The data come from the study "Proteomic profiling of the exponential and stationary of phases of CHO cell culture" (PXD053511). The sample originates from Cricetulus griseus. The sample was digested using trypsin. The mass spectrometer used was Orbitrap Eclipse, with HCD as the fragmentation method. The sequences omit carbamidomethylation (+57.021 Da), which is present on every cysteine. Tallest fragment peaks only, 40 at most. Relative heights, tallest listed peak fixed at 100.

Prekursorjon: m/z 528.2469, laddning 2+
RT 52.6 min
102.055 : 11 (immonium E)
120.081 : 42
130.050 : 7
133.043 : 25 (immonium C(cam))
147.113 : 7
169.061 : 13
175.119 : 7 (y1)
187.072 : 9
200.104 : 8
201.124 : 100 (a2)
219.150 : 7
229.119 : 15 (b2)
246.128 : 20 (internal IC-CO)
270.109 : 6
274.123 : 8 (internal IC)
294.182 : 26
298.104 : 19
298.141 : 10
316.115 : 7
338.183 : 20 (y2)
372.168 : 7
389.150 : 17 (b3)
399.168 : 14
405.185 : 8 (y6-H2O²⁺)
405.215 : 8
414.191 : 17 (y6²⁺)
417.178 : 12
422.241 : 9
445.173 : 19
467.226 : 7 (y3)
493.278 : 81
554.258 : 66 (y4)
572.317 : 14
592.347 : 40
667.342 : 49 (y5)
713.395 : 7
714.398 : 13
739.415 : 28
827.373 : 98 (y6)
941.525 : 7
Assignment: DICLSEYR [very high, 99%]
Mods: only the fixed ones
Chemical formula: C44H70N12O16S
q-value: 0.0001
Measured neutral mass: 1054.479 Da
Stretches of unproven order: D1-I2
Likely co-fragmented peptide: EGEFVAQFK [z=2] - 147.113 y1, 187.072 b2, 294.182 y2, 316.115 b3, 422.241 y3, 493.278 y4, 592.347 y5, 739.415 y6